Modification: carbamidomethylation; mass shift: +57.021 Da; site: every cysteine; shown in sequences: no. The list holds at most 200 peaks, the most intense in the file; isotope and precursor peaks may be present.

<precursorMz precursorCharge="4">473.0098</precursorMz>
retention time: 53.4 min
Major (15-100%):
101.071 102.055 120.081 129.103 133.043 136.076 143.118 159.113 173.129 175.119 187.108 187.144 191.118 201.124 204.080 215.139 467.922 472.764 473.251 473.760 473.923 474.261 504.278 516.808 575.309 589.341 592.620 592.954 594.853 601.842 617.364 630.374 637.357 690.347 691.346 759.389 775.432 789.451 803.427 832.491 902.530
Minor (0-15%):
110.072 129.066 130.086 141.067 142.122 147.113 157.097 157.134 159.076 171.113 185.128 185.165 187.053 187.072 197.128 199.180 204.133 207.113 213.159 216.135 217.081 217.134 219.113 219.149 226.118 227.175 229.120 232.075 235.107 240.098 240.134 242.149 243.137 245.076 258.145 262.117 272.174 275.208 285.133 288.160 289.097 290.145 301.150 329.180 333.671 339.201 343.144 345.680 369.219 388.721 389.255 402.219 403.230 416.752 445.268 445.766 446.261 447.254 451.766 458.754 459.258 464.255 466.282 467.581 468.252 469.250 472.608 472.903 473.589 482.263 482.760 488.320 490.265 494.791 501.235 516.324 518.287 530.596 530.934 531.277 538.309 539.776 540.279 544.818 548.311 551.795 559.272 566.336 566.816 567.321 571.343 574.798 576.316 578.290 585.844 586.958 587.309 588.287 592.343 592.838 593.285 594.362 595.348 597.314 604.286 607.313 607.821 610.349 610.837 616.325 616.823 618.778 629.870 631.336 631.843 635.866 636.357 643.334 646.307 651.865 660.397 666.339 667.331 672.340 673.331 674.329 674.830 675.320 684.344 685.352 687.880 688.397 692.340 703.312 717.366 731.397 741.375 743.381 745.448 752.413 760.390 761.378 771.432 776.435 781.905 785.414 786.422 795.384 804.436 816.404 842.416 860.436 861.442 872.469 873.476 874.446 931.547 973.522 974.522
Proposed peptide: ITISKDDTVILDGAGDKK
Chance of being right: 90%
Formula: C81H141N21O30; Calculated mass: 1888.0153 Da; Precursor mass error: -2.8 ppm; Matched intensity: 19%; Backbone bonds with an ion: 12 of 17; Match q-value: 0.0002; Order not shown by the fragments: I1-T2, I3-K5, D7-T8, G15-D16
Annotated peaks:
y1+: 147.11
y2+: 275.21
y4+: 447.25
y5+: 518.29
y6+: 575.31
y6++: 288.16
y7+: 690.35
y7++: 345.68
y8+: 803.43
y8++: 402.22
y9++: 458.75
y10+++: 339.20
y12++: 616.33
b2+: 215.14
b5++: 272.17
b8+: 874.45
b9+: 973.52
y1-H2O+: 129.10
y1-NH3+: 130.09
y3-NH3++: 187.11
y7-H2O+: 672.34
y8-H2O+: 785.41
b2-H2O+: 197.13
a2+: 187.14
y9++ M+1: 459.26
y6+ M+1: 576.32
y12++ M+1: 616.82
y7+ M+1: 691.35
y8-H2O+ M+1: 786.42
y8+ M+1: 804.44
b9+ M+1: 974.52

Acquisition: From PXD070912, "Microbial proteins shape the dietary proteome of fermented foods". Experimental condition: material: tempeh; extract: SDS lysate, S-Trap tryptic peptides. Digestion protease: trypsin. Mass spectrometer: Orbitrap Exploris 480. Fragmentation method: HCD.